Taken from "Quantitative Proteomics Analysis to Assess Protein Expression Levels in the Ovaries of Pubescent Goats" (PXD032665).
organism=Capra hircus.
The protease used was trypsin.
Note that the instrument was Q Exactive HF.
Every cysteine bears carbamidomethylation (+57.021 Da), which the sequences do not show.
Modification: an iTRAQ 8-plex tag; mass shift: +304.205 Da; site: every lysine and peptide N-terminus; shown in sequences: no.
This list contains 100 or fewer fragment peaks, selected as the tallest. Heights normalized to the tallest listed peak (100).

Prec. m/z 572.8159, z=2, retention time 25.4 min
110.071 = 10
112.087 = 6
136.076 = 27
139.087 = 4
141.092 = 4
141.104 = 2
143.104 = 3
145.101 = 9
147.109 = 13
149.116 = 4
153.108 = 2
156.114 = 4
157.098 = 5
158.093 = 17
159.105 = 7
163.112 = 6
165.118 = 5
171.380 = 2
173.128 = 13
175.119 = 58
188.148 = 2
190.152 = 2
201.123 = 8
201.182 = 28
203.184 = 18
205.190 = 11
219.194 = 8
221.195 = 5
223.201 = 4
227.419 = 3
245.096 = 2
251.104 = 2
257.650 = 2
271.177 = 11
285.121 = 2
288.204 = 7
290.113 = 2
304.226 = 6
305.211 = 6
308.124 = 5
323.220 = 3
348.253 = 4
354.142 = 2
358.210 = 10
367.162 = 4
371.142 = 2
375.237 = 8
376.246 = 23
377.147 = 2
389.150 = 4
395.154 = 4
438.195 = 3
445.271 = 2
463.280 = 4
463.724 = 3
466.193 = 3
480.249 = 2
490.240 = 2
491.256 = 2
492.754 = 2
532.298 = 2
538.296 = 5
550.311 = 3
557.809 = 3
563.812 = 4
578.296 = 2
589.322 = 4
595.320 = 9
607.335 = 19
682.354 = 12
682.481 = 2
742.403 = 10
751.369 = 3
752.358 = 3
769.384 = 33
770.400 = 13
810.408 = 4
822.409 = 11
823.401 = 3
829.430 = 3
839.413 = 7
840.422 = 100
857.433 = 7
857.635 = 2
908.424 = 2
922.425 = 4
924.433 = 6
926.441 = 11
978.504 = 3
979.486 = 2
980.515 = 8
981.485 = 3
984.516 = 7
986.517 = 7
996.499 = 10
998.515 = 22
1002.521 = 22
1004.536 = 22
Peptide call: ASSGYSLR
Estimated confidence: 0.99
Calculated monoisotopic mass: 1143.6191 Da
Precursor mass error: -1.6 ppm
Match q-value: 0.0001
Precursor neutral mass: 1143.617 Da
Order not shown by the fragments: none
Marked peaks: 112.087 R-NH3 immonium, 136.076 Y immonium, 158.093 y1-NH3, 175.119 y1, 271.177 y2-NH3, 288.204 y2, 290.113 int(SGY-H2O), 305.211 cleaved tag, 308.124 int(SGY), 348.253 a1, 358.210 y3-NH3, 375.237 y3, 376.246 b1, 395.154 int(SSGY), 445.271 b2-H2O, 463.280 b2, 532.298 b3-H2O, 538.296 y4, 550.311 b3, 563.812 precursor-H2O 2+, 578.296 y5-NH3, 589.322 b4-H2O, 595.320 y5, 607.335 b4, 682.354 y6, 742.403 a5, 751.369 y7-H2O, 752.358 y7-NH3, 769.384 y7, 770.400 b5, 839.413 b6-H2O, 857.433 b6